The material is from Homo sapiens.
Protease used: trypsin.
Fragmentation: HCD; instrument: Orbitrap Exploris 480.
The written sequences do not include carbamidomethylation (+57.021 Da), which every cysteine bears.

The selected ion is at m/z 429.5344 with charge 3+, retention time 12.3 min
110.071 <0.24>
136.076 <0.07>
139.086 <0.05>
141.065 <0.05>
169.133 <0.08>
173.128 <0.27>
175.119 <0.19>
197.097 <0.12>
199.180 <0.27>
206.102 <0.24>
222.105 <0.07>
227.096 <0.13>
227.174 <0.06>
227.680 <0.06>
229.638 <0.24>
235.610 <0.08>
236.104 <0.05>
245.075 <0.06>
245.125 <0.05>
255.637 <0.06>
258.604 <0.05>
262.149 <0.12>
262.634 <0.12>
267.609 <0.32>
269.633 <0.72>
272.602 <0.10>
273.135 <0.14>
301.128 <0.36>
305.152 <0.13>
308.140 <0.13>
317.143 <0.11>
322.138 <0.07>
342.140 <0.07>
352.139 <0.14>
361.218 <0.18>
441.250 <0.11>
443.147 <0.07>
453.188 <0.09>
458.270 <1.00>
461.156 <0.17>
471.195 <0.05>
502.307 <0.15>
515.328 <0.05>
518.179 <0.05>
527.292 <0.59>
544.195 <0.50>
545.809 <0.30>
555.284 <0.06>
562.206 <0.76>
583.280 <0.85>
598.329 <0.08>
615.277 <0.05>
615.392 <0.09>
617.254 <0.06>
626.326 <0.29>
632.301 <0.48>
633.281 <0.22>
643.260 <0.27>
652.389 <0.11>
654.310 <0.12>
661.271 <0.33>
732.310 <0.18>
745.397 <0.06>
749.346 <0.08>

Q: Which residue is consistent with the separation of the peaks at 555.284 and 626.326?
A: The residue matching the gap of 71.042 is alanine (A), residue mass 71.037.

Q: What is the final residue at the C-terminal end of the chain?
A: The residue is arginine (R).

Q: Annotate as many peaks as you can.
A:
110.071	immonium H
136.076	immonium Y
175.119	y1
229.638	y4^2
245.125	y2-NH3
262.149	y2
269.633	y5-NH3^2
272.602	b4-H2O^2
273.135	a2
301.128	b2
305.152	y6-NH3^2
322.138	b5-H2O^2
361.218	y3
443.147	b3-H2O
458.270	y4
461.156	b3
544.195	b4-H2O
555.284	y5
562.206	b4
626.326	y6
633.281	a5
643.260	b5-H2O
661.271	b5
732.310	b6

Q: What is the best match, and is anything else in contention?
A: HYCTVAN(-nh3)PVSR
How sure: good, 90%

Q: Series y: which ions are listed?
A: y1, y2, y3, y4, y5 and y6.

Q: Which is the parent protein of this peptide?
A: Major vault protein (MVP, Q14764), residues 57 to 67.

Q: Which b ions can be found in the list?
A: b2, b3, b4, b5 and b6.

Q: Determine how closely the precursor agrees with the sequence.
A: The m/z should be 429.5364 in theory, so the error is -4.6 ppm.